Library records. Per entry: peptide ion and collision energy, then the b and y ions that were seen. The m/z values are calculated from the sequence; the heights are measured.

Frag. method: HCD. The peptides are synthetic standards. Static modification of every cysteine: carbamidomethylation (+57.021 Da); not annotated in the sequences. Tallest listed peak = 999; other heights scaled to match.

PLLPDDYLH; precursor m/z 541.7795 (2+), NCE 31
pic 985.499 / 60 <y(8)>
pic 927.482 / 20 <b(8)>
pic 872.415 / 230 <y(7)>
pic 814.398 / 20 <b(7)>
pic 759.331 / 619 <y(6)>
pic 662.278 / 40 <y(5)>
pic 651.335 / 20 <b(6)>
pic 547.251 / 50 <y(4)>
pic 436.711 / 60 <y(7)²⁺>
pic 432.224 / 50 <y(3)>
pic 380.169 / 70 <y(6)²⁺>
pic 324.228 / 210 <b(3)>
pic 269.161 / 110 <y(2)>
pic 211.144 / 999 <b(2)>
pic 156.077 / 559 <y(1)>

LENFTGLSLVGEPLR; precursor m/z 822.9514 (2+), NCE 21
pic 1141.658 / 609 <y(11)>
pic 1074.583 / 310 <b(10)>
pic 1040.610 / 959 <y(10)>
pic 983.588 / 180 <y(9)>
pic 870.504 / 769 <y(8)>
pic 783.472 / 240 <y(7)>
pic 775.398 / 220 <b(7)>
pic 701.888 / 330 <y(13)²⁺>
pic 670.388 / 400 <y(6)>
pic 605.293 / 180 <b(5)>
pic 571.320 / 999 <y(5)>
pic 514.298 / 120 <y(4)>
pic 504.245 / 110 <b(4)>
pic 385.256 / 569 <y(3)>
pic 357.177 / 200 <b(3)>
pic 243.134 / 220 <b(2)>
pic 175.119 / 100 <y(1)>

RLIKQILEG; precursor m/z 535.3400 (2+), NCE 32
pic 865.598 / 432 <b(7)>
pic 752.514 / 999 <b(6)>
pic 687.404 / 54 <y(6)>
pic 639.430 / 783 <b(5)>
pic 511.371 / 648 <b(4)>
pic 497.824 / 324 <b(8)²⁺>
pic 433.303 / 405 <b(7)²⁺>
pic 383.277 / 810 <b(3)>
pic 376.761 / 999 <b(6)²⁺>
pic 320.219 / 243 <b(5)²⁺>
pic 318.166 / 270 <y(3)>
pic 270.192 / 108 <b(2)>
pic 205.082 / 216 <y(2)>

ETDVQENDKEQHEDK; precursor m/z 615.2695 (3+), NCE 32
pic 1271.550 / 77 <y(10)>
pic 1142.507 / 115 <y(9)>
pic 1028.464 / 58 <y(8)>
pic 913.437 / 135 <y(7)>
pic 857.879 / 192 <y(14)²⁺>
pic 849.348 / 58 <b(14)²⁺>
pic 807.356 / 768 <y(13)²⁺>
pic 785.342 / 192 <y(6)>
pic 749.842 / 423 <y(12)²⁺>
pic 700.308 / 999 <y(11)²⁺>
pic 656.300 / 115 <y(5)>
pic 636.279 / 653 <y(10)²⁺>
pic 571.757 / 346 <y(9)²⁺>
pic 528.241 / 230 <y(4)>
pic 514.736 / 115 <y(8)²⁺>
pic 457.222 / 135 <y(7)²⁺>
pic 391.182 / 154 <y(3)>
pic 346.124 / 77 <b(3)>
pic 262.140 / 403 <y(2)>
pic 231.098 / 96 <b(2)>
pic 147.113 / 135 <y(1)>

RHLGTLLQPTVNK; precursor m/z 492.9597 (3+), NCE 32
pic 919.547 / 90 <b(8)>
pic 912.551 / 10 <y(8)>
pic 799.467 / 80 <y(7)>
pic 791.489 / 460 <b(7)>
pic 686.383 / 50 <y(6)>
pic 678.405 / 799 <b(6)>
pic 565.320 / 400 <b(5)>
pic 559.327 / 230 <b(10)²⁺>
pic 558.325 / 999 <y(5)>
pic 464.273 / 50 <b(4)>
pic 461.272 / 130 <y(4)>
pic 460.277 / 40 <b(8)²⁺>
pic 407.251 / 40 <b(3)>
pic 396.248 / 90 <b(7)²⁺>
pic 360.224 / 130 <y(3)>
pic 339.706 / 250 <b(6)²⁺>
pic 294.167 / 80 <b(2)>
pic 283.164 / 160 <b(5)²⁺>
pic 279.666 / 150 <y(5)²⁺>
pic 261.156 / 270 <y(2)>
pic 232.640 / 40 <b(4)²⁺>
pic 204.129 / 10 <b(3)²⁺>
pic 147.113 / 70 <y(1)>

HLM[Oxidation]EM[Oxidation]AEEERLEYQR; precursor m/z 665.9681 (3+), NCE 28
pic 1003.386 / 46 <b(8)>
pic 929.919 / 407 <y(14)²⁺>
pic 911.393 / 70 <b(14)²⁺>
pic 873.377 / 999 <y(13)²⁺>
pic 847.363 / 70 <b(13)²⁺>
pic 799.859 / 256 <y(12)²⁺>
pic 765.832 / 105 <b(12)²⁺>
pic 735.338 / 128 <y(11)²⁺>
pic 708.367 / 93 <y(5)>
pic 661.820 / 93 <y(10)²⁺>
pic 595.283 / 46 <y(4)>
pic 561.781 / 209 <y(8)²⁺>
pic 527.228 / 70 <b(4)>
pic 497.259 / 407 <y(7)²⁺>
pic 466.241 / 116 <y(3)>
pic 432.738 / 128 <y(6)²⁺>
pic 398.186 / 58 <b(3)>
pic 251.150 / 953 <b(2)>
pic 175.119 / 116 <y(1)>

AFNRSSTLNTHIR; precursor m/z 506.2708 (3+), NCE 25
pic 877.453 / 285 <b(8)>
pic 764.369 / 571 <b(7)>
pic 723.384 / 285 <y(12)²⁺>
pic 649.850 / 571 <y(11)²⁺>
pic 640.353 / 999 <y(5)>
pic 526.310 / 428 <y(4)>
pic 425.262 / 285 <y(3)>
pic 377.222 / 143 <y(6)²⁺>
pic 320.680 / 285 <y(5)²⁺>
pic 288.203 / 143 <y(2)>
pic 175.119 / 143 <y(1)>

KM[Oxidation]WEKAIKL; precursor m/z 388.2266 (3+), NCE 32
pic 790.392 / 37 <b(6)>
pic 719.354 / 37 <b(5)>
pic 701.456 / 148 <y(6)>
pic 591.260 / 148 <b(4)>
pic 572.413 / 148 <y(5)>
pic 517.789 / 37 <y(8)²⁺>
pic 462.217 / 37 <b(3)>
pic 444.318 / 222 <y(4)>
pic 395.699 / 74 <b(6)²⁺>
pic 373.281 / 185 <y(3)>
pic 286.710 / 37 <y(5)²⁺>
pic 276.138 / 74 <b(2)>
pic 260.197 / 999 <y(2)>
pic 132.102 / 555 <y(1)>

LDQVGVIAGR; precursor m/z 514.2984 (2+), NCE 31
pic 914.505 / 100 <y(9)>
pic 799.478 / 120 <y(8)>
pic 671.420 / 340 <y(7)>
pic 612.335 / 20 <b(6)>
pic 572.352 / 999 <y(6)>
pic 515.330 / 100 <y(5)>
pic 513.267 / 20 <b(5)>
pic 457.756 / 10 <y(9)²⁺>
pic 456.245 / 50 <b(4)>
pic 416.262 / 270 <y(4)>
pic 400.243 / 30 <y(8)²⁺>
pic 357.177 / 410 <b(3)>
pic 303.178 / 110 <y(3)>
pic 232.140 / 50 <y(2)>
pic 229.118 / 120 <b(2)>
pic 175.119 / 80 <y(1)>

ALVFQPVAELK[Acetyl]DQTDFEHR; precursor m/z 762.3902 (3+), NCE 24
pic 1726.839 / 10 <y(14)>
pic 1530.718 / 10 <y(12)>
pic 1459.681 / 10 <y(11)>
pic 1330.639 / 20 <y(10)>
pic 1217.555 / 30 <y(9)>
pic 1051.021 / 150 <y(17)²⁺>
pic 1047.449 / 40 <y(8)>
pic 1001.487 / 360 <y(16)²⁺>
pic 987.496 / 20 <b(17)²⁺>
pic 932.422 / 30 <y(7)>
pic 927.953 / 130 <y(15)²⁺>
pic 863.923 / 999 <y(14)²⁺>
pic 815.397 / 30 <y(13)²⁺>
pic 804.363 / 10 <y(6)>
pic 765.863 / 50 <y(12)²⁺>
pic 730.344 / 20 <y(11)²⁺>
pic 703.316 / 10 <y(5)>
pic 665.823 / 10 <y(10)²⁺>
pic 588.289 / 20 <y(4)>
pic 559.324 / 30 <b(5)>
pic 441.220 / 10 <y(3)>
pic 431.265 / 30 <b(4)>
pic 312.178 / 20 <y(2)>
pic 284.197 / 130 <b(3)>
pic 185.128 / 160 <b(2)>
pic 175.119 / 10 <y(1)>

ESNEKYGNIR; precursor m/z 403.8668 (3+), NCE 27
pic 879.468 / 10 <y(7)>
pic 750.426 / 60 <y(6)>
pic 622.331 / 679 <y(5)>
pic 588.262 / 10 <b(5)>
pic 540.775 / 260 <y(9)²⁺>
pic 497.259 / 310 <y(8)²⁺>
pic 459.267 / 999 <y(4)>
pic 440.238 / 140 <y(7)²⁺>
pic 402.246 / 330 <y(3)>
pic 375.716 / 340 <y(6)²⁺>
pic 331.125 / 20 <b(3)>
pic 311.669 / 80 <y(5)²⁺>
pic 288.203 / 270 <y(2)>
pic 230.137 / 20 <y(4)²⁺>
pic 217.082 / 30 <b(2)>
pic 201.627 / 20 <y(3)²⁺>
pic 175.119 / 190 <y(1)>